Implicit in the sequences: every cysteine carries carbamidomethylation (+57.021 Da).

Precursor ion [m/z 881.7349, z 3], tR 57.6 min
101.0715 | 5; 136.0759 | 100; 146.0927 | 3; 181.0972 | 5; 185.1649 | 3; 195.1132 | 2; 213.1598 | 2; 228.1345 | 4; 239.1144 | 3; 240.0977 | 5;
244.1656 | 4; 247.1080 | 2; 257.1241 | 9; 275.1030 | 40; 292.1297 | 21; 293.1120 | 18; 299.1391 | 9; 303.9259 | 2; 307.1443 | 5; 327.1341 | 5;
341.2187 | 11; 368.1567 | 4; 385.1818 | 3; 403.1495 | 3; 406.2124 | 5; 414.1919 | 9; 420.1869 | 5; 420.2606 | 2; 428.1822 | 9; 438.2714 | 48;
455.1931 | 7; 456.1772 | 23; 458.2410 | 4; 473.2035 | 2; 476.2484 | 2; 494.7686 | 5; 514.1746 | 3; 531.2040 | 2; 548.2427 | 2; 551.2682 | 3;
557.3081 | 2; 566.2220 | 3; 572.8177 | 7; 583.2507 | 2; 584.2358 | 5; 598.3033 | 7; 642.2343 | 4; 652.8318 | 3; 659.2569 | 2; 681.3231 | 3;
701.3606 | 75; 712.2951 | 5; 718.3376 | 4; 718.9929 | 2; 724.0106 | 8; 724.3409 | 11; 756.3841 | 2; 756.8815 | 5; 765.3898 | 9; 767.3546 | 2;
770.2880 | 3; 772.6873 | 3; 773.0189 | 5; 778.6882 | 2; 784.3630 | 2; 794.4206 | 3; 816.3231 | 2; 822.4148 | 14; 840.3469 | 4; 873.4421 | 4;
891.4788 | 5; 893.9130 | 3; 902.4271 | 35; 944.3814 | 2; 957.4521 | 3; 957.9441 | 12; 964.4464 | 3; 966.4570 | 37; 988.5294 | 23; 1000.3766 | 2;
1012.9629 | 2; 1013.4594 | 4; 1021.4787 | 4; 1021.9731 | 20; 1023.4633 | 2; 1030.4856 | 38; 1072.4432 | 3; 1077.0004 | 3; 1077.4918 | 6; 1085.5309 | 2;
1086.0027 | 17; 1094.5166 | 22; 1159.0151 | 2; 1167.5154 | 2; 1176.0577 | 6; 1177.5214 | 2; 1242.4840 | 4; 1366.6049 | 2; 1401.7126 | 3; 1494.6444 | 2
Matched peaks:
y2 +PK 244.1656
y3 +P 341.2187
y4 +P 438.2714
y5 +C 598.3033
y7 +PV 794.4206
y8 +P 891.4788
y9 +P 988.5294
y9^2 494.7686
y10^2 +R 572.8177
y11^2 +C 652.8318
y12 +P 1401.7126
y12^2 701.3606
y13^2 +Q 765.3898
y14^2 +N 822.4148
y15^2 +C 902.4271
y16^2 +Q 966.4570
y17^2 +Q 1030.4856
y18^2 +Q 1094.5166
y19^3 +Y 784.3630
b2 +(ac)-SY 293.1120
b3 +Y 456.1772
b4 +Q 584.2358
b5 +Q 712.2951
b6 +Q 840.3469
b7 +C 1000.3766
b9 +NQ 1242.4840
y4-H2O 420.2606
y13-NH3^2 756.8815
y15-NH3^2 893.9130
y16-NH3^2 957.9441
y17-NH3^2 1021.9731
y18-NH3^2 1086.0027
b2-H2O 275.1030
b4-H2O 566.2220
a3 428.1822
int(PP) 195.1132
int(QQ) 257.1241
int(YQ) 292.1297
int(YY-CO) 299.1391
int(YY) 327.1341
int(QQQ) 385.1818
int(PCR) 414.1919
int(YQQ) 420.1869
int(YYQ) 455.1931
int(YQQQ) 548.2427
int(PPPVC) 551.2682
int(YYQQ) 583.2507
immonium Q 101.0715
immonium Y 136.0759
Candidates, best first:
#1 (ac)-SYYQQQCNQPCRPPPVCPPPK (0.99)
Mods: acetylation on the N-terminus
Molecular formula: C114H171N33O34S3
Matched intensity: 81%
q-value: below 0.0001
Protein: Small proline-rich protein 2A1 (Sprr2a1, Q9CQK8)
Precursor neutral mass: 2642.183 Da
Residues whose order the peaks leave open: S1-Y2, P15-V16, P20-K21

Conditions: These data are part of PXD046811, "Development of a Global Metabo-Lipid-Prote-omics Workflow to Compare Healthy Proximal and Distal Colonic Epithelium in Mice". Sampled organism(s): Mus musculus. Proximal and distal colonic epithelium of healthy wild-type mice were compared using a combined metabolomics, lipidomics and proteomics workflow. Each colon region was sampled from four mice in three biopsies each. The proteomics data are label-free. Sample conditions: genotype: wild type; health: healthy. Digestion was done with trypsin. Spectra were acquired by HCD fragmentation; the instrument was Q Exactive HF-X.